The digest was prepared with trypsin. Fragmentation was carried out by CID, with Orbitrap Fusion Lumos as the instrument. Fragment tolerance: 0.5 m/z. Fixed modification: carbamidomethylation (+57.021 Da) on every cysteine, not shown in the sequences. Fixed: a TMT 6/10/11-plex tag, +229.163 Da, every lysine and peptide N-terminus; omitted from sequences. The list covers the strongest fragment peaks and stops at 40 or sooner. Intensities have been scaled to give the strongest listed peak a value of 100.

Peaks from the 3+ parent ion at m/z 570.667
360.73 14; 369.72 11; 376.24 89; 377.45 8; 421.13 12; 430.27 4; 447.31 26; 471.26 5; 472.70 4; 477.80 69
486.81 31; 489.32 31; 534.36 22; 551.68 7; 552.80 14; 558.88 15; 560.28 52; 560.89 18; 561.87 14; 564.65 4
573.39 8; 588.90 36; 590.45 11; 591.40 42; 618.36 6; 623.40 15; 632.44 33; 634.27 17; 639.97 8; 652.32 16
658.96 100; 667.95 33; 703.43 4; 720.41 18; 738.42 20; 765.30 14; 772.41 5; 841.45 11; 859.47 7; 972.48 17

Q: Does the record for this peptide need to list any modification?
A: No, nothing to report.

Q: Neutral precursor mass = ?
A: Multiplying (m/z − 1.00728) by 3 gives a neutral mass of 1708.979 Da.

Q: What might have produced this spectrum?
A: ELQTASIFGSAK (0.99)

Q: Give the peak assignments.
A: [(369.72, "y(5)++"), (376.24, "y(1)"), (447.31, "y(2)"), (477.80, "b(7)-H2O++"), (486.81, "b(7)++"), (534.36, "y(3)"), (560.28, "b(8)++"), (564.65, "prec-H2O+++"), (573.39, "y(4)-H2O"), (588.90, "b(9)++"), (591.40, "y(4)"), (623.40, "b(10)-H2O++"), (632.44, "b(10)++"), (658.96, "b(11)-H2O++"), (667.95, "b(11)++"), (720.41, "y(5)-H2O"), (738.42, "y(5)"), (772.41, "b(5)"), (841.45, "b(6)-H2O"), (859.47, "b(6)"), (972.48, "b(7)")]

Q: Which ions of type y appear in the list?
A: y1, y2, y3, y4 and y5.

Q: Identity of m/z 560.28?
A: The ion at m/z 560.28 is b(8)++, corresponding to the first 8 residues (ELQTASIF), charge 2+.

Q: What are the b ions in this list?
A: b5, b6, b7, b8, b9, b10 and b11.

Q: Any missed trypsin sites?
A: Zero missed sites.